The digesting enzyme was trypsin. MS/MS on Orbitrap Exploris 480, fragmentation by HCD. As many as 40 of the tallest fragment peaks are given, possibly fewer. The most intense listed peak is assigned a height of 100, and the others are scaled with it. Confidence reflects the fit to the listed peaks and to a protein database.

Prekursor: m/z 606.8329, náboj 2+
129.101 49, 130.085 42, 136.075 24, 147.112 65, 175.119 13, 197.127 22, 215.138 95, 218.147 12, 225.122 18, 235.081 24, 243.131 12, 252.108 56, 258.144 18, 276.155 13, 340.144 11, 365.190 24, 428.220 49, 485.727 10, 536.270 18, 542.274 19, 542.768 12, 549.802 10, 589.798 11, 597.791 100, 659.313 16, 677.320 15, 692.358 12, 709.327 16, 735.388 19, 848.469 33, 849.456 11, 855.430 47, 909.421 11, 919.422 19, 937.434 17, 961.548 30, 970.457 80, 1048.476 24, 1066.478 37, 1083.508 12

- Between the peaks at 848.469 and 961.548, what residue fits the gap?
  Observed difference: 113.079. Matching residue: leucine or isoleucine (L/I). Residue mass: 113.084.

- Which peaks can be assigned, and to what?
  y_1-H2O = 129.101; y_1-NH3 = 130.085; y_1 = 147.112; y_2 = 218.147; b_2-NH3 = 235.081; b_2 = 252.108; b_3 = 365.190; y_10(2+) = 549.802; y_7 = 735.388; y_8 = 848.469; y_9 = 961.548

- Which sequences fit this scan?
  NHLLSSETLAK
Conf.: 99%

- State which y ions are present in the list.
  y1, y2, y7, y8, y9 and y10.

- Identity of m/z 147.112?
  The peak at m/z 147.112 belongs to y_1, i.e. the last residue (K), charge 1+.

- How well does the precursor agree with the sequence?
  The m/z calculates to 606.8328, so the error is +0.2 ppm.

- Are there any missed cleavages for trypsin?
  None.